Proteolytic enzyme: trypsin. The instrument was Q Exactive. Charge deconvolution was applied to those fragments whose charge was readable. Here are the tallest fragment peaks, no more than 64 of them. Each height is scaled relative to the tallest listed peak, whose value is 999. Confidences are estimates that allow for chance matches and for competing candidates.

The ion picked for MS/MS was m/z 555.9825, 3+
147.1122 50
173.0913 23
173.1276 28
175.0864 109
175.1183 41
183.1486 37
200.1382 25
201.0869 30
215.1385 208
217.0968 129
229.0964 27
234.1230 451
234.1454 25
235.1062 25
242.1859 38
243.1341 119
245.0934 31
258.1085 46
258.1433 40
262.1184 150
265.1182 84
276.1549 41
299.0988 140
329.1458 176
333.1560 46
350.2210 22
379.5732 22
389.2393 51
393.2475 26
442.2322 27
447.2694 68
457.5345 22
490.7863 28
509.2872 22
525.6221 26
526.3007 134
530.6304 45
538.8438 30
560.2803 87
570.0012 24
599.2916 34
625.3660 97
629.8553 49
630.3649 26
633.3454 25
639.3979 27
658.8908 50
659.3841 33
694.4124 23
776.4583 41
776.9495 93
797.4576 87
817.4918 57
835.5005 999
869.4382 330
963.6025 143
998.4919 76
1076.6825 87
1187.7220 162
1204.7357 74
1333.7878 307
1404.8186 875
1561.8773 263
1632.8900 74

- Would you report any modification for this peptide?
  Negative.

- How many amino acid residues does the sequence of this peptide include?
  The peptide has 14 residues.

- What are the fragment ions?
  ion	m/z
y1	147.1122
y2	276.1549
y3	389.2393
y4	526.3007
y5	625.3660
y7	835.5005
y8	963.6025
y9	1076.6825
y9^2+	538.8438
y10	1204.7357
y11	1333.7878
y12	1404.8186
b2	262.1184
b3	333.1560
y2-18	258.1433
y7-18	817.4918
y10-17	1187.7220
b2-17	245.0934
a2	234.1230
internal AE-28	173.0913
internal AE	201.0869
internal LE-28	215.1385
internal LK	242.1859
internal LE	243.1341
internal EQ	258.1085
internal AEQ	329.1458
internal LVH	350.2210
internal AEQL	442.2322
internal PLVH	447.2694

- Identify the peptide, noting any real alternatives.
  NFAEQLKPLVHLEK [99%]